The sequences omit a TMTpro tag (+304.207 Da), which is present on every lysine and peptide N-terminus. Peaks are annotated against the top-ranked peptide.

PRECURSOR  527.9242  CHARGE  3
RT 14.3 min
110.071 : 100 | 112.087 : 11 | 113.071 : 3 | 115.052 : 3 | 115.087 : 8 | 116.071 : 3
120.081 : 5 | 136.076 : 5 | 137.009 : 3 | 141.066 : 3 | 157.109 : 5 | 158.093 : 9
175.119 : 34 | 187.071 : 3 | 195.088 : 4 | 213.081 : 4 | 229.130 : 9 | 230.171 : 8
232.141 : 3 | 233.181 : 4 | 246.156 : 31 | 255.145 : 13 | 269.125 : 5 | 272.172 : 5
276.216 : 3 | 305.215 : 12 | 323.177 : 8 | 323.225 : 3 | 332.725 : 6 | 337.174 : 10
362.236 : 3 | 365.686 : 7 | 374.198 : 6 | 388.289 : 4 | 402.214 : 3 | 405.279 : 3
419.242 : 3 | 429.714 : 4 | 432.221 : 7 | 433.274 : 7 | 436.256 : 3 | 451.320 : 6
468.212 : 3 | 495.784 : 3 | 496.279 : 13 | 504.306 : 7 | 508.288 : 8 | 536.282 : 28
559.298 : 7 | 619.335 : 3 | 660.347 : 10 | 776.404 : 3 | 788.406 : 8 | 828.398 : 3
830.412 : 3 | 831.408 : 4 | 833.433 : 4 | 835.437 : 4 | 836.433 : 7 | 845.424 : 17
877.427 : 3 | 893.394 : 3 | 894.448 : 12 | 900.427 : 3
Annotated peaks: [(110.07, "immonium H"), (112.09, "immonium R-17"), (120.08, "immonium F"), (157.11, "y_1-18"), (158.09, "y_1-17"), (175.12, "y_1"), (195.09, "int(HG)"), (255.15, "y_2-17"), (272.17, "y_2"), (305.22, "whole tag"), (337.17, "b_4^2"), (362.24, "b_1"), (365.69, "b_5^2"), (402.21, "y_3-17"), (405.28, "a_2"), (419.24, "y_3"), (429.71, "b_6^2"), (433.27, "b_2"), (508.29, "a_3"), (536.28, "b_3"), (559.30, "y_5-64"), (660.35, "y_6-64"), (788.41, "y_7-64"), (845.42, "y_8-64")]
Peptide call: GACHGQTGM[Oxidation]FPR [99%]
Modifications: oxidation on M9 | Elemental formula: C60[13C]7H105N19[15N]2O19S2 | Monoisotopic mass: 1580.7513 Da | Error: -0.3 ppm | Backbone bonds with an ion: 9 of 11 | Species: Homo sapiens

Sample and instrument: The sample was sourced from Homo sapiens. The digest was prepared with trypsin. Tandem mass spectra were obtained on Orbitrap Exploris 480 by means of HCD fragmentation.